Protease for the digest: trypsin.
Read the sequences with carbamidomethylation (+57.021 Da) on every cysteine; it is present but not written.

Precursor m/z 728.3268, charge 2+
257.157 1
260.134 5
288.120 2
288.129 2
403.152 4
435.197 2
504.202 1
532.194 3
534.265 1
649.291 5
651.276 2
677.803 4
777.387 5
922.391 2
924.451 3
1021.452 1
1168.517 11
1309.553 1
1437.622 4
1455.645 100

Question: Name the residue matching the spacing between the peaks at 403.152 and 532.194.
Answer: The match is glutamate (E): gap 129.042, residue mass 129.043.

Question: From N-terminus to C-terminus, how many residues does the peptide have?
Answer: Number of residues: 11.

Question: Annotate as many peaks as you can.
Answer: {"parent": 1455.645, "y9": 1168.517, "y5": 649.291, "y6": 777.387, "a2": 260.134, "b3": 403.152, "y10^2+": 677.803, "y7": 924.451, "b4": 532.194, "y3": 435.197, "b2": 288.129, "b7": 922.391, "y4": 534.265, "a4": 504.202, "b10": 1309.553, "y2-18": 257.157, "b8": 1021.452}

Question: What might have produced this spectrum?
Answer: TWDEFKDVCQK
Probability: 99%

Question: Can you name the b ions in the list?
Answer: b2, b3, b4, b7, b8 and b10.

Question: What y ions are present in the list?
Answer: y3, y4, y5, y6, y7, y9 and y10.

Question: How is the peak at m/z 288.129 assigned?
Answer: m/z 288.129 represents b2, namely the first 2 residues (TW), charge 1+.

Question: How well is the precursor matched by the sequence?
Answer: That is an error of -7.5 ppm, since the calculated m/z is 728.3323.